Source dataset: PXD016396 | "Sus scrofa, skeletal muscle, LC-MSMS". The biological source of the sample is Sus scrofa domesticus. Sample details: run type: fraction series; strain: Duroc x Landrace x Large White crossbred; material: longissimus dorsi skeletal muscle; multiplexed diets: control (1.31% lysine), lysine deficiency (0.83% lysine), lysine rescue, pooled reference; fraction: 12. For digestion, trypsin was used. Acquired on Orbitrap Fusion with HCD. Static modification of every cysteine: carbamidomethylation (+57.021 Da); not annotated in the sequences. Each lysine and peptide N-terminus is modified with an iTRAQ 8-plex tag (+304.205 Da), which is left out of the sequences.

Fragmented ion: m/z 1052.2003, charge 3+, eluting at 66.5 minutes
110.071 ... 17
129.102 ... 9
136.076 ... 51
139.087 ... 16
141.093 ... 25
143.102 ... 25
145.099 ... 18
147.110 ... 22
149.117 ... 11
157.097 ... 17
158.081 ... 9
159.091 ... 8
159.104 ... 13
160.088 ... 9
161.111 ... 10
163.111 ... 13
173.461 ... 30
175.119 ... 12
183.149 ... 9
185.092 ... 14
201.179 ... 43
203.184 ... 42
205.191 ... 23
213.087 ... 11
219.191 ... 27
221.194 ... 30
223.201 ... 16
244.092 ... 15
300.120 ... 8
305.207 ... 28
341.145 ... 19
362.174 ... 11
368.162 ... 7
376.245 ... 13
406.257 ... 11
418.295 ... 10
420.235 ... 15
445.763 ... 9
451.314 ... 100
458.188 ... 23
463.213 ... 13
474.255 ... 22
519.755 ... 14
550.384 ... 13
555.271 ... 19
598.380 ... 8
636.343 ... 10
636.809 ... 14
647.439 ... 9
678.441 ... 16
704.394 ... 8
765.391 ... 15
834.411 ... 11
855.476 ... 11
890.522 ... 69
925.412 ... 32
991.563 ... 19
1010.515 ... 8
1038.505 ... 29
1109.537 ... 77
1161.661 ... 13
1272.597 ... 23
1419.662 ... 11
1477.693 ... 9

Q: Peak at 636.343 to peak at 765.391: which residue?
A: They sit 129.048 apart, and that matches glutamate (E) (residue mass 129.043).

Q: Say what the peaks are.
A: 136.076 immonium Y | 341.145 int PDQ | 406.257 b1 | 445.763 y5 2+ | 451.314 y1 | 550.384 y2 | 636.343 b3 | 678.441 y3 | 765.391 b4 | 890.522 y5 | 925.412 b5 | 991.563 y6 | 1038.505 b6 | 1109.537 b7 | 1161.661 y8 | 1272.597 b8 | 1419.662 b9

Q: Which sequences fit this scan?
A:
1) TTEECLAYFGVSETTGLTPDQVK (prob. 99%)

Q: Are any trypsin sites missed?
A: Zero missed sites.

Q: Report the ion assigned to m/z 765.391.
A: The signal at m/z 765.391 corresponds to b4, namely the first 4 residues (TTEE), charge 1+.

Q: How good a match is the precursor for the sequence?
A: Referenced to the computed m/z of 1052.2073, the error is -6.7 ppm.